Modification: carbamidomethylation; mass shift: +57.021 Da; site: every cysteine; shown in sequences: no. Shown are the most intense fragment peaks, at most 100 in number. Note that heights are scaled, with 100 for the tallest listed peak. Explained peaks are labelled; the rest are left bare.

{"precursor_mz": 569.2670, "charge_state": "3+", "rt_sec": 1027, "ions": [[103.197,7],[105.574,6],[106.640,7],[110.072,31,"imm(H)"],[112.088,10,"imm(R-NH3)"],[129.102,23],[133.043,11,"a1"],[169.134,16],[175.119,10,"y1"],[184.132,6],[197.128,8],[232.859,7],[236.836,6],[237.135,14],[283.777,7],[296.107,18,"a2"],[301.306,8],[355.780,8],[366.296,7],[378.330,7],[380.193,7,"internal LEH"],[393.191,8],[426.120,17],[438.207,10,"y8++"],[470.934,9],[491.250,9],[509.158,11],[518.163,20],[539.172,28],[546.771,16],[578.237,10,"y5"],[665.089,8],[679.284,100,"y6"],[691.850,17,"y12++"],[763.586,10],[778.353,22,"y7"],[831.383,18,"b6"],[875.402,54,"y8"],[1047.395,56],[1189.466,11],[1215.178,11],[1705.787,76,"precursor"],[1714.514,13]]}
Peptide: CYKLEHPVTGCGER
Reliability: very likely
Modified residues: only the fixed ones | Monoisotopic mass: 1704.7712 Da | Precursor error: +4.7 ppm | Intensity explained: 52% | Bond coverage: 6 of 13 | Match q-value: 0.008 | Measured neutral mass: 1704.779 Da

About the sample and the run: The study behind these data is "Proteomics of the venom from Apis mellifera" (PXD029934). Source organism: Apis mellifera. The proteins were cleaved with trypsin. Instrument of acquisition: Q Exactive HF-X.